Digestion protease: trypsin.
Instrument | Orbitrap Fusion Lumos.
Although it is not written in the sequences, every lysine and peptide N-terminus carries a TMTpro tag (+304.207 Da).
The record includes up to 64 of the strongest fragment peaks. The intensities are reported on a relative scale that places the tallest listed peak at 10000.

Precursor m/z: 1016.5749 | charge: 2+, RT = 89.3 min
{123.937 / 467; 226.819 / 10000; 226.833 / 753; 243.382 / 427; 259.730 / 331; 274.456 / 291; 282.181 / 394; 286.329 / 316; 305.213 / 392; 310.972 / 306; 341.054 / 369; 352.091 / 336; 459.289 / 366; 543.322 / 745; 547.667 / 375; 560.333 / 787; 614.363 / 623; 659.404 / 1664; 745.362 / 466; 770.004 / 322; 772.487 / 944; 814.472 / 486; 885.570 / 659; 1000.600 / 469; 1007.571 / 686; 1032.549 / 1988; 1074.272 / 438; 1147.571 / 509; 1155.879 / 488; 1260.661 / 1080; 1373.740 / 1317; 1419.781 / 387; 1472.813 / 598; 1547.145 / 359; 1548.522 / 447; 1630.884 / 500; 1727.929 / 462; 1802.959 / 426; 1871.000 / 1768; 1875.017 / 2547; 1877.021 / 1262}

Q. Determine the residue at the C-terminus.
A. Arginine, symbol R.

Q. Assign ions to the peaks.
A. y5 = 543.322; y6 = 614.363; y8 = 814.472; y10 = 1032.549; y11 = 1147.571; y12 = 1260.661; y13 = 1373.740; y14 = 1472.813; y16 = 1630.884; b2 = 459.289; b3 = 560.333; b4 = 659.404; b5 = 772.487; b6 = 885.570; b7 = 1000.600; prec-H2O(2+) = 1007.571; internal-IAP = 282.181; cleaved tag = 305.213

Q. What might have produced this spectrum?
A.
1. PGTVLIDMSSIAPLASR [99%]

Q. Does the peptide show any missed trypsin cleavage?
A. None.

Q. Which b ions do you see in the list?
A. b2, b3, b4, b5, b6 and b7.